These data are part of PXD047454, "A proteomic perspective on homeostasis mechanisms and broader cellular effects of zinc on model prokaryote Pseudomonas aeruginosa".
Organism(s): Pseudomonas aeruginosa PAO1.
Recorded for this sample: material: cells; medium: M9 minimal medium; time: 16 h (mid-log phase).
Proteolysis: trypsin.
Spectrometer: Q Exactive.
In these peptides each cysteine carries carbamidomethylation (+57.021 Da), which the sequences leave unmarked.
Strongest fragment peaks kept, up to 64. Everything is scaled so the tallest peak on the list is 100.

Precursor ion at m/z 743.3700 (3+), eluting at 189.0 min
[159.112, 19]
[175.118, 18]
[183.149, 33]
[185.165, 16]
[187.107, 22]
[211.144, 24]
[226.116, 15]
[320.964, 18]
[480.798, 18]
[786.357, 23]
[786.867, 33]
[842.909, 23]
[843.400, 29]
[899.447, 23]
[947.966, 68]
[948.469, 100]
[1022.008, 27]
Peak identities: y1 +R at 175.118 | y14 2+ at 786.357 | y16 2+ +II at 899.447 | y17 2+ +P at 947.966 | b2 +SV at 187.107 | a2 at 159.112 | y17 2+ iso1 at 948.469
Peptide: SVFPIISYSGNAALEYVGYR with a sodium ion in place of a proton (+21.982 Da); the site is not settled 40%